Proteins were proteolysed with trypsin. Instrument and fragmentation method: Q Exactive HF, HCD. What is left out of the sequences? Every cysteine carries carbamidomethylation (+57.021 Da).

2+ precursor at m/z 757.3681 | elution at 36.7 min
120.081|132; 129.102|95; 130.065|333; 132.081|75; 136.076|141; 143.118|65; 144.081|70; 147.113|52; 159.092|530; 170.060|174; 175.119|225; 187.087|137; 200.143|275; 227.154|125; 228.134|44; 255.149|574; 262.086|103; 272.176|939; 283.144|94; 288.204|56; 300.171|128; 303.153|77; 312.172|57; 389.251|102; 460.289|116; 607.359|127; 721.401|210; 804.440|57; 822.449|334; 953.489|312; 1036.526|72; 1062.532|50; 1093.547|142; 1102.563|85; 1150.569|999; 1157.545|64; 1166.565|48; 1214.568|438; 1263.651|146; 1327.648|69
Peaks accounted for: 175.119 [y(1)]; 288.204 [y(2)]; 389.251 [y(3)]; 460.289 [y(4)]; 607.359 [y(5)]; 721.401 [y(6)]; 822.449 [y(7)]; 953.489 [y(8)]; 1157.545 [y(10)]; 1214.568 [y(11)]; 1327.648 [y(12)]; 300.171 [b(2)]; 804.440 [y(7)-H2O]; 1036.526 [y(9)-CH4SO]; 1093.547 [y(10)-CH4SO]; 1150.569 [y(11)-CH4SO]; 1263.651 [y(12)-CH4SO]; 272.176 [a(2)]; 228.134 [int LGG]; 262.086 [int GGM(+15.99)]; 120.081 [F immonium]; 159.092 [W immonium]
ID: WLGGM(+15.99)MTNFATIR
Estimated confidence: 0.98
Chemical formula: C67H104N18O18S2 | Calculated mass: 1512.7217 Da | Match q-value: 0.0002